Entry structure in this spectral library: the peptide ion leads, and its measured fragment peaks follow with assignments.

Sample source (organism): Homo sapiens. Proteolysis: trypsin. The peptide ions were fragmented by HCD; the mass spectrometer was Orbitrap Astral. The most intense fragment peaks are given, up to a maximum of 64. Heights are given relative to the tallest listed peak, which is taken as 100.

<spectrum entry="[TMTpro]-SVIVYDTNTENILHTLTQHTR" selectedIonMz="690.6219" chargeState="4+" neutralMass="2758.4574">
<peak_mz>110.07 120.08 136.08 279.10 298.17 305.21 388.29 392.24 415.92 434.27 439.25 442.27 451.32 475.80 491.31 496.28 503.77 553.37 554.78 585.80 603.40 604.40 619.37 646.38 654.82 668.34 675.87 676.61 688.67 693.32 703.47 716.23 719.73 728.87 751.95 755.42 760.89 774.44 776.80 782.41 785.91 812.96 830.47 839.44 855.57 856.46 867.13 871.47 879.37 883.95 898.80 920.48 923.99 925.96 927.49 938.97 947.47 947.99 981.56 993.52 996.52 1106.60 1132.62 1333.73</peak_mz>
<int>21.2 28.5 100.0 15.2 10.1 13.2 13.0 24.1 15.2 20.9 10.8 12.4 21.0 13.0 84.6 11.9 12.0 11.0 12.3 11.3 21.1 87.0 15.1 10.3 12.5 14.1 12.7 20.5 13.2 10.8 62.5 34.3 14.8 18.1 23.3 18.7 13.8 13.7 11.5 16.8 13.0 26.3 10.9 12.1 10.6 43.5 14.9 12.3 15.3 13.6 11.6 13.5 18.8 14.5 12.6 13.7 15.6 18.9 12.0 56.3 15.9 49.4 10.6 12.8</int>
<label>"imm H" "" "imm Y" "int(YD)" "" "intact tag" "" "b1" "" "" "" "" "" "" "b2" "" "" "" "" "" "" "b3" "" "" "" "" "" "" "" "" "b4" "" "" "" "" "y6" "" "" "" "y13²⁺" "" "" "" "y14²⁺" "" "y7" "" "" "" "" "" "" "" "" "" "y16-NH3²⁺" "y16²⁺" "" "b6" "y8" "" "y9" "" "y11"</label>
</spectrum>
Est. probability: 0.99

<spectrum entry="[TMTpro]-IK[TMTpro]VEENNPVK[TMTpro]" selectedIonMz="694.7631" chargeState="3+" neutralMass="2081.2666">
<peak_mz>110.07 169.13 230.17 232.18 233.18 305.21 323.22 324.22 388.29 390.30 418.30 425.81 451.32 459.27 498.80 507.31 508.34 526.80 539.86 550.39 584.06 604.38 606.34 612.80 647.44 661.40 675.42 688.76 689.08 689.43 691.78 692.42 704.93 709.90 711.41 712.88 718.42 732.45 761.48 766.96 802.49 820.48 879.44 886.50 889.54 917.53 927.00 944.04 952.56 955.07 960.57 961.57 963.07 1004.57 1133.63 1270.78 1275.71 1280.73 1321.79 1435.85 1758.02 1760.00 1761.99 1764.07</peak_mz>
<int>37.2 11.2 35.7 10.5 12.7 36.5 11.3 15.4 11.6 24.9 41.8 14.6 73.9 11.3 7.0 10.7 7.9 8.1 14.5 15.5 12.7 25.1 6.8 7.1 100.0 42.6 7.8 7.5 38.6 9.3 9.5 8.5 8.2 8.2 12.5 9.9 67.5 10.8 20.7 11.1 8.4 10.0 23.7 6.8 11.1 10.1 6.9 7.4 9.4 10.0 8.2 50.5 17.8 14.4 10.7 7.1 7.6 11.3 10.6 16.8 7.8 25.5 11.8 7.1</int>
<label>"" "" "" "" "" "intact tag" "" "y3²⁺" "" "a1" "b1" "b2²⁺" "y1" "" "" "" "" "" "b4²⁺" "y2" "" "b5²⁺" "" "" "y3" "b6²⁺" "" "p-H2O³⁺" "p-NH3³⁺" "" "" "" "" "b7-NH3²⁺" "" "" "b7²⁺" "" "y4" "b8²⁺" "" "" "" "" "" "" "" "" "" "" "" "" "" "y6" "y7" "" "" "" "b6" "b7" "" "" "" ""</label>
</spectrum>
Est. probability: 0.99

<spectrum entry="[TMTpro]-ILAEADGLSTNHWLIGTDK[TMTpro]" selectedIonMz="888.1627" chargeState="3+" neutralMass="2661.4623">
<peak_mz>110.07 120.08 136.07 159.09 179.09 215.14 230.17 283.14 305.21 356.14 356.20 358.14 388.29 390.30 400.22 418.30 428.26 437.23 444.56 451.32 464.74 486.19 529.76 531.38 565.27 566.35 587.29 608.35 702.38 718.05 724.42 735.74 745.89 746.39 763.91 816.52 820.51 833.26 834.43 837.50 858.47 864.75 869.48 870.28 882.60 883.15 886.43 917.52 931.06 938.50 959.24 974.54 1017.55 1057.53 1058.51 1064.65 1087.63 1111.67 1120.92 1128.75 1147.23 1201.51 1221.63 1254.17</peak_mz>
<int>100.0 17.9 13.2 22.2 13.0 17.2 26.7 14.8 38.6 19.5 19.4 13.1 32.3 24.4 14.5 46.8 15.0 13.1 12.5 25.6 21.4 13.3 18.8 19.0 23.3 20.4 15.4 12.8 30.8 14.1 45.1 12.9 13.1 13.3 29.2 18.9 13.2 24.4 16.7 38.4 19.5 34.6 30.2 28.2 23.4 14.7 24.1 28.3 13.7 20.7 21.4 23.7 18.1 17.7 21.9 14.9 18.8 13.5 13.8 30.5 15.2 20.9 15.4 20.7</int>
<label>"imm H" "" "" "imm W" "" "" "" "" "intact tag" "" "" "" "" "a1" "" "b1" "" "int(HWL)" "" "y1" "" "" "" "b2" "" "y2" "" "" "" "" "y4" "" "" "" "b12²⁺" "" "" "" "" "y5" "" "" "" "" "" "" "" "b6" "" "" "" "b7" "" "y17-H2O²⁺" "" "" "b8" "" "" "" "" "" "" ""</label>
</spectrum>
Est. probability: 0.99

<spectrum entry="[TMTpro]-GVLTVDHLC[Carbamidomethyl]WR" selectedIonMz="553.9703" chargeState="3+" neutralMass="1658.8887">
<peak_mz>110.07 120.08 158.09 159.09 173.13 175.12 201.12 202.10 230.17 305.21 332.68 348.11 361.20 362.23 379.21 380.75 386.19 418.30 426.68 433.31 434.29 461.30 504.20 521.23 547.32 550.39 552.35 570.34 574.39 578.29 588.01 615.70 634.31 650.87 657.42 658.30 660.40 675.43 675.90 692.91 728.18 731.44 753.84 761.11 771.37 774.52 776.84 778.41 864.47 886.40 889.53 900.46 909.44 912.80 954.52 985.46 1040.92 1072.49 1086.52 1088.60 1177.35 1182.57 1199.60 1225.96</peak_mz>
<int>100.0 46.2 9.8 14.3 8.7 15.7 14.2 10.5 9.2 17.9 10.4 8.9 11.1 24.6 8.4 11.9 18.8 18.1 11.0 20.2 9.2 48.1 21.8 39.7 13.3 16.7 10.8 11.1 34.4 17.7 17.8 12.5 32.5 11.2 17.6 8.5 12.9 22.0 51.0 11.8 27.2 22.9 12.4 12.2 56.1 9.0 9.1 25.3 11.3 21.0 22.5 8.6 9.1 8.7 10.0 24.7 9.2 9.5 9.5 15.3 9.3 8.4 15.7 10.6</int>
<label>"imm H" "" "y1-NH3" "imm W" "int(TV-CO)" "y1" "int(TV)" "" "" "intact tag" "" "" "y2" "b1" "" "" "y5²⁺" "" "" "a2" "" "b2" "y3-NH3" "y3" "" "" "" "b8²⁺" "b3" "" "" "" "y4" "" "b4-H2O" "" "" "b4" "" "" "" "" "" "" "y5" "" "" "" "" "y6" "b6" "" "" "" "" "y7" "" "" "y8" "" "" "y9-NH3" "y9" ""</label>
</spectrum>
Est. probability: 0.99